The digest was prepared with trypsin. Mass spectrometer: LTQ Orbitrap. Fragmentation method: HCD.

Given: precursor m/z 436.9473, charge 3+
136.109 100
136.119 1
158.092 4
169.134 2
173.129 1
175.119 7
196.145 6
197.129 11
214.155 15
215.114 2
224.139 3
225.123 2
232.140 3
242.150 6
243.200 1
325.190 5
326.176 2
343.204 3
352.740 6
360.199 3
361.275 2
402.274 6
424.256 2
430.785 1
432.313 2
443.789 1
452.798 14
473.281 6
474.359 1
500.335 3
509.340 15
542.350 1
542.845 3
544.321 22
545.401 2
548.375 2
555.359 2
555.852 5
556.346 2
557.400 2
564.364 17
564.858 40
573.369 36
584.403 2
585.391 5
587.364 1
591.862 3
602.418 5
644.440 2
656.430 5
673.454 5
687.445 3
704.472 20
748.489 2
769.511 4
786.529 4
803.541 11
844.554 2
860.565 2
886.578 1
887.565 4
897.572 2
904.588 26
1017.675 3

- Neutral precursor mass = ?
  The m/z less the proton mass (1.00728), all multiplied by 3, is 1307.820 Da.

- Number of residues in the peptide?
  It contains 11 residues.

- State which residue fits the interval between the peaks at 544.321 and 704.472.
  Observed 160.151, residue mass 160.151, matched to lysine (K) with a deuterated dimethyl label.

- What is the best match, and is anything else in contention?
  [Dimethyl:2H(4)]-MQLTVK[Dimethyl:2H(4)]ALQGR [highly likely, 90%]

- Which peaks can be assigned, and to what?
  136.109 → a1
564.858 → y10-NH3++
573.369 → y10++
904.588 → y8
544.321 → y5
704.472 → y6
564.364 → y10-H2O++
509.340 → y9++
214.155 → QL-CO internal
452.798 → y8++
803.541 → y7
175.119 → y1
473.281 → y4
402.274 → y7++
352.740 → y6++
242.150 → QL internal
887.565 → y8-NH3
158.092 → y1-NH3
1017.675 → y9
687.445 → y6-NH3
360.199 → y3
232.140 → y2
500.335 → y9-H2O++
432.313 → TVK[Dimethyl:2H(4)]A internal
215.114 → y2-NH3
361.275 → TVK[Dimethyl:2H(4)] internal
748.489 → b6-NH3
443.789 → y8-H2O++
474.359 → LTVK[Dimethyl:2H(4)] internal
886.578 → y8-H2O

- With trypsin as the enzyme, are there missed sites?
  Zero missed sites.